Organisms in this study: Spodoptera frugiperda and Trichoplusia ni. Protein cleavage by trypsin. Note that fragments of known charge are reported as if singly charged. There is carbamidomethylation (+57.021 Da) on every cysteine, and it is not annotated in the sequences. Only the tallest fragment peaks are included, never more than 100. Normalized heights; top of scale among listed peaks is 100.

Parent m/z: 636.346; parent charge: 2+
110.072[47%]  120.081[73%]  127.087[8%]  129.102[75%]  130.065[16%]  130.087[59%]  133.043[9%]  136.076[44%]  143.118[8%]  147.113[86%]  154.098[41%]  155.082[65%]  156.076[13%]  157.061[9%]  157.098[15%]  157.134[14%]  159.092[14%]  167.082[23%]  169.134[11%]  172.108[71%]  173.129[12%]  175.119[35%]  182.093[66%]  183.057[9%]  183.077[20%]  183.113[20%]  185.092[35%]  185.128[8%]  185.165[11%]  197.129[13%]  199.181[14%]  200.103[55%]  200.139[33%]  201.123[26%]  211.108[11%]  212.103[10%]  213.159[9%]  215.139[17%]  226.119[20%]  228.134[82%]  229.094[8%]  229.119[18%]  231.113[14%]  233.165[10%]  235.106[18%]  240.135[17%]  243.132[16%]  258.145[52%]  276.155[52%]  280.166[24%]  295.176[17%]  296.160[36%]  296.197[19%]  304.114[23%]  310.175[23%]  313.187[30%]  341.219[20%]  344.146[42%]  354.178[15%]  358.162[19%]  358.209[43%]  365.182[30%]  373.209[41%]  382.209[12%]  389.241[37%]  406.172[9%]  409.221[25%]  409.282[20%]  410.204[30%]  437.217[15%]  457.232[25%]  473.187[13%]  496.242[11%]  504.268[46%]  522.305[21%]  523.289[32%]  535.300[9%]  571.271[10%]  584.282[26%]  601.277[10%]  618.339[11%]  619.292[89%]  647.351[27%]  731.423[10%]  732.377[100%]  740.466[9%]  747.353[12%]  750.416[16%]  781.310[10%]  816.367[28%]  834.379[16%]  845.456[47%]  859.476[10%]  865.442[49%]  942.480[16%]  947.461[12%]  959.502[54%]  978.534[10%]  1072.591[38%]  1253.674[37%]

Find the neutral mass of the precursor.
Computed: 1270.677 Da. Method: (m/z − 1.00728) × 2.

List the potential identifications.
QALNLIDDLEK
Certainty: 0.99

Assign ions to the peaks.
y1-H2O (129.10), y1-NH3 (130.09), y1 (147.11), int(AL-CO) (157.13), a2 (172.11), b2-H2O (182.09), b2-NH3 (183.08), int(AL) (185.13), b2 (200.10), int(LN-CO) (200.14), int(ID-CO) (201.12), int(LE-CO) (215.14), int(LN) (228.13), int(ID) (229.12), int(LE) (243.13), y2-H2O (258.15), y2 (276.16), b3-H2O (295.18), b3-NH3 (296.16), b3 (313.19), int(LNL) (341.22), int(IDD) (344.15), int(DLE) (358.16), y3 (389.24), b4-H2O (409.22), b4-NH3 (410.20), int(LIDD) (457.23), int(DDLE) (473.19), y4 (504.27), b5-H2O (522.31), b5-NH3 (523.29), y5-H2O (601.28), y5 (619.29), y6 (732.38), b7-H2O (750.42), y7 (845.46), b8-H2O (865.44), y8-NH3 (942.48), y8 (959.50), b9-H2O (978.53), y9 (1072.59)

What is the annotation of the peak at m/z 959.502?
The peak at m/z 959.502 belongs to y8, i.e. the last 8 residues (NLIDDLEK), charge 1+.

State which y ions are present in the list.
y1, y2, y3, y4, y5, y6, y7, y8 and y9.

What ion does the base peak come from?
The peak at m/z 732.377 is assigned to y6, which represents the last 6 residues (IDDLEK), charge 1+.

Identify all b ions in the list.
b2 and b3.